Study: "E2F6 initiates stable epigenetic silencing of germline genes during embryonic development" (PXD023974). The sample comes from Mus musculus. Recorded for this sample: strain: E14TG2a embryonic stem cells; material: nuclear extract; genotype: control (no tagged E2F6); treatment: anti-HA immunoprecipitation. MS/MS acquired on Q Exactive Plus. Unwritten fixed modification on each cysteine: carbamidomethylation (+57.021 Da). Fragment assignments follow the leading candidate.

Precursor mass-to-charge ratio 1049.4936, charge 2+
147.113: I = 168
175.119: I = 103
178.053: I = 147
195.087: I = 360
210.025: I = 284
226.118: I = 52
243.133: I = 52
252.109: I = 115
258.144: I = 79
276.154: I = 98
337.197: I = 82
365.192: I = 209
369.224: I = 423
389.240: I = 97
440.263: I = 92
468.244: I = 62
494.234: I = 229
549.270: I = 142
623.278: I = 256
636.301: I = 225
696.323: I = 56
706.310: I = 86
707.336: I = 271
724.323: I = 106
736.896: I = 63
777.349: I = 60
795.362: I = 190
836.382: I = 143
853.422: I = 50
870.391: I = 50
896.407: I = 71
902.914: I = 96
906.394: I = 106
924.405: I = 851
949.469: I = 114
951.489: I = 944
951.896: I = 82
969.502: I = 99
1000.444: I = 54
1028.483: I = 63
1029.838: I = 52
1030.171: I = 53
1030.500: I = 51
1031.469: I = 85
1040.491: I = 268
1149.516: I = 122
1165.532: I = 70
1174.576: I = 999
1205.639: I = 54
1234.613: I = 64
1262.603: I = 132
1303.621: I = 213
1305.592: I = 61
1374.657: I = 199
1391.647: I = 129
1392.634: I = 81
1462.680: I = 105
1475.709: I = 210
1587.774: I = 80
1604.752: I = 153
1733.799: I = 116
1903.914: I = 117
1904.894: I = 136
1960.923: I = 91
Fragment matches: 147.11 [y_1+ +K] | 276.15 [y_2+ +E] | 389.24 [y_3+ +L] | 549.27 [y_4+ +C] | 636.30 [y_5+ +S] | 707.34 [y_6+ +A] | 836.38 [y_7+ +E] | 949.47 [y_8+ +L] | 1174.58 [y_10+ +PQ] | 1303.62 [y_11+ +E] | 1374.66 [y_12+ +A] | 1475.71 [y_13+ +T] | 1604.75 [y_14+ +E] | 1733.80 [y_15+ +E] | 1903.91 [y_17+ +GL] | 1960.92 [y_18+ +G] | 195.09 [b_2+ +HG] | 252.11 [b_3+ +G] | 365.19 [b_4+ +L] | 494.23 [b_5+ +E] | 623.28 [b_6+ +E] | 724.32 [b_7+ +T] | 795.36 [b_8+ +A] | 924.41 [b_9+ +E] | 1149.52 [b_11+ +PQ] | 1262.60 [b_12+ +L] | 1391.65 [b_13+ +E] | 696.32 [b_13++] | 1462.68 [b_14+ +A] | 258.14 [y_2-H2O+] | 706.31 [b_7-H2O+] | 777.35 [b_8-H2O+] | 906.39 [b_9-H2O+] | 902.91 [b_17-H2O++] | 337.20 [a_4+] | 896.41 [a_9+] | 1234.61 [a_12+] | 1040.49 [p-H2O++] | 226.12 [int(PQ)] | 243.13 [int(LE)] | 468.24 [int(EPQL)] | 1392.63 [b_13+ M+1] | 1904.89 [y_17+ M+1]
Best candidate: HGGLEETAEPQLEASCLEK (99%)
Chemical formula: C87H140N24O34S | Calculated monoisotopic mass: 2096.9684 Da | Mass error: +2.0 ppm | Matched intensity: 72% | Protein's organism: Mus musculus | Measured neutral mass: 2096.973 Da | Order not shown by the fragments: P10-Q11